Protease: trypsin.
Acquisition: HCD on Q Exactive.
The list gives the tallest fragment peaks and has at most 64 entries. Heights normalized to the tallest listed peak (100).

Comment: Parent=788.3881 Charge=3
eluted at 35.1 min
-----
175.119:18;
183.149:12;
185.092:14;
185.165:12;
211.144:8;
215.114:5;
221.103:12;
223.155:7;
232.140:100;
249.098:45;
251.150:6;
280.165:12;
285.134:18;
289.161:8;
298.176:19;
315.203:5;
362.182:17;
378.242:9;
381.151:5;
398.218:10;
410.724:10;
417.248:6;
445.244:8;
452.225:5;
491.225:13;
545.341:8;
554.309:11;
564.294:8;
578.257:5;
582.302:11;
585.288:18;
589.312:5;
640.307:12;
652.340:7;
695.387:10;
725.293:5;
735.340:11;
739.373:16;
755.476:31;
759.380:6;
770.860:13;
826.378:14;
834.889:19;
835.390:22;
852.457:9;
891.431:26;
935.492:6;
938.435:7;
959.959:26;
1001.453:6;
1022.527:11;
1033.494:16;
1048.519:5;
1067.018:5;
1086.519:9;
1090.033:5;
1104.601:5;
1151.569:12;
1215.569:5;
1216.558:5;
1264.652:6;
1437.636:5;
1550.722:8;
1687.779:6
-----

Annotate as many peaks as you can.
175.119: y1, 232.140: y2, 410.724: y7++, 585.288: y10++, 735.340: y13++, 770.860: y14++, 834.889: y15++, 891.431: y16++, 959.959: y17++, 1033.494: y18++, 1090.033: y19++, 759.380: y20+++, 185.092: b2, 298.176: b3, 445.244: b4, 582.302: b5, 695.387: b6, 215.114: y2-NH3, 826.378: y15-NH3++, 280.165: b3-H2O, 564.294: b5-H2O, 1086.519: b20-NH3++, 417.248: a4, 554.309: a5, 183.149: internal PI-CO, 211.144: internal PI, 223.155: internal HI-CO, 251.150: internal HI, 285.134: internal FH, 398.218: internal IFH, 835.390: y15++ M+1

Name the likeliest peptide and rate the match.
#1 SPIFHIQAGQDFSDRFVADGR - 99%